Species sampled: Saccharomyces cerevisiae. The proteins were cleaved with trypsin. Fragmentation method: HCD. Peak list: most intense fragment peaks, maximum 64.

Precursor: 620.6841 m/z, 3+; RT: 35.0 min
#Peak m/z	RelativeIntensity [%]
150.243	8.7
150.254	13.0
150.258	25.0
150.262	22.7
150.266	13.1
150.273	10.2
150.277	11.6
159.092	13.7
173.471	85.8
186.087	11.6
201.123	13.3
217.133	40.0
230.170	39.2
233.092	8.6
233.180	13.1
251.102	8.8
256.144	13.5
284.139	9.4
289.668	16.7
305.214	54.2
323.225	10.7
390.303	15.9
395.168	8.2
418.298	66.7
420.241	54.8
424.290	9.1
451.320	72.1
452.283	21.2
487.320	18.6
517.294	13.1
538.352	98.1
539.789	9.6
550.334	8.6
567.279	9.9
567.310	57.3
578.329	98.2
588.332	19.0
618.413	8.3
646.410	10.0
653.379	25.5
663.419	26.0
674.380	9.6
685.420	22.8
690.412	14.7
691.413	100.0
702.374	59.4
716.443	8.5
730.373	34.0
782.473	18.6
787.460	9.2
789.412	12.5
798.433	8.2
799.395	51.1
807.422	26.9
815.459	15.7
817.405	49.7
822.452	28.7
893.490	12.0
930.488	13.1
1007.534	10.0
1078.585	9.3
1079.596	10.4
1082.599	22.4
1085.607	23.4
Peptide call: [iTRAQ8plex]-IC[Carbamidomethyl]LMANAPFSK[iTRAQ8plex]
P(correct): 0.99
Next best: nothing close
Mods: an iTRAQ 8-plex tag on the N-terminus, carbamidomethylation on C2 and an iTRAQ 8-plex tag on K11; Calculated monoisotopic mass: 1859.0259 Da; Precursor error: +2.5 ppm; Share of listed intensity explained: 38%; Cleavages seen: 10 of 10; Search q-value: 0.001; From protein: 2-(3-amino-3-carboxypropyl)histidine synthase subunit 2 (DPH2, P32461); Residues: 166-176; Protein's organism: Saccharomyces cerevisiae; Neutral mass: 1859.030 Da
Fragment matches: 691.413 [b3], 578.329 [b2], 538.352 [y2], 451.320 [y1], 418.298 [b1], 305.214 [tag ion], 822.452 [b4], 663.419 [a3], 685.420 [y3], 782.473 [y4], 390.303 [a1], 893.490 [b5], 1007.534 [b6], 550.334 [a2]